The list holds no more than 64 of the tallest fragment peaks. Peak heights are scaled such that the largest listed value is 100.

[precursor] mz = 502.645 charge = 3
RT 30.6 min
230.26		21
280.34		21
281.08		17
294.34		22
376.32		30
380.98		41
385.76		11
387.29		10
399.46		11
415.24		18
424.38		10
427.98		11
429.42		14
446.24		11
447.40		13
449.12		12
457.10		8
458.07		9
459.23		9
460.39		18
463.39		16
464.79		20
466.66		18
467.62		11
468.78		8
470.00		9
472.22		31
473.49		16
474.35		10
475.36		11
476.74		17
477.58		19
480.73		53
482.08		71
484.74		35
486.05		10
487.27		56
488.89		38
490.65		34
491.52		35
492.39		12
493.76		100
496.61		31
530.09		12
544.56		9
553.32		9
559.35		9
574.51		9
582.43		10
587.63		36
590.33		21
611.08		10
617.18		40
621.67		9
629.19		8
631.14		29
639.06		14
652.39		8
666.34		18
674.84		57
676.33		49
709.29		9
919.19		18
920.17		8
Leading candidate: (tmt)-K(tmt)PLGVGYSAR - strong, 90%
PTMs: a TMT 6/10/11-plex tag on the N-terminus and a TMT 6/10/11-plex tag on K1 | Chemical formula: C63[13C]8H118N16[15N]2O17 | Intensity explained: 14% | Bond coverage: 6 of 9 | Protein match: Exonuclease 3'-5' domain-containing protein 2 (EXD2, Q9NVH0) | Location: 341-350 | Precursor neutral mass: 1504.913 Da
Annotation: b1 or b7++ 587.63; y4 496.61; b8++ 631.14; b1++ 294.34; b5++ 477.58; y9++ 460.39; b4++ 427.98; b3++ 399.46; y5 553.32; y6 652.39

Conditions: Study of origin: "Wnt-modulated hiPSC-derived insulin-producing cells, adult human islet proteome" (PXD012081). Organism: Homo sapiens. Experimental condition: run type: fraction series; material: hiPSC-derived pancreatic endocrine cells and adult pancreatic islets (mixed in TMT pool); extract: basic pH reversed-phase peptide fraction. Peptides were produced with trypsin as the protease. Instrument = Orbitrap Fusion; fragmentation = CID. The fragment scans are low resolution (about ±0.5 m/z).